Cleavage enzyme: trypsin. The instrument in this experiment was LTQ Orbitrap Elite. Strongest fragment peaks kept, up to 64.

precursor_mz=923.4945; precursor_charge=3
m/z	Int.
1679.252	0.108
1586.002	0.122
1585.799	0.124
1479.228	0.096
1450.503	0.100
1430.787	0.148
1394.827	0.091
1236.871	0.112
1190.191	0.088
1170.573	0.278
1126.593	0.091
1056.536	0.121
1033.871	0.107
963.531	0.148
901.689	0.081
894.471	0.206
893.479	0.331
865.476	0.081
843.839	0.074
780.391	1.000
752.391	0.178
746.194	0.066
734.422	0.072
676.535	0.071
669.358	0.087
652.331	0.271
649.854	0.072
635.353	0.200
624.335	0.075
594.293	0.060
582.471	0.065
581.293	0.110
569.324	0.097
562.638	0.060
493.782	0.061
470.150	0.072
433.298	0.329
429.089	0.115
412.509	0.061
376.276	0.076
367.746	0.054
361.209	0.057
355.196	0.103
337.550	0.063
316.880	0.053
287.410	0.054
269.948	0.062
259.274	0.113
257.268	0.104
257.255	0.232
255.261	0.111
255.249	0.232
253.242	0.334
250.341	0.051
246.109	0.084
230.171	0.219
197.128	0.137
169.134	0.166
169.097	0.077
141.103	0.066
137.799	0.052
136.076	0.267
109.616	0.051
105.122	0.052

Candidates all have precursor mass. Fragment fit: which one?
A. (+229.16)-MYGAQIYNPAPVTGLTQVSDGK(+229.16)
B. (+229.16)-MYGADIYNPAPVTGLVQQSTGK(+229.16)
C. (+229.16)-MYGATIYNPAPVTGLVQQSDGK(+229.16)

Option A: (+229.16)-MYGAQIYNPAPVTGLTQVSDGK(+229.16).

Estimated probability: 0.99
Fragment matches: 136.08: immonium Y | 141.10: internal-PA-CO | 169.10: internal-PA | 169.13: internal-PV-CO | 197.13: internal-PV | 230.17: whole tag | 355.20: internal-PVTG | 361.21: b1 | 376.28: y1 | 433.30: y2 | 569.32: internal-PVTGLT | 581.29: b3 | 624.34: a4 | 635.35: y4 | 652.33: b4 | 734.42: y5 | 752.39: a5 | 780.39: b5 | 865.48: a6 | 893.48: b6 | 963.53: y7 | 1056.54: b7 | 1170.57: b8 | 1430.79: y12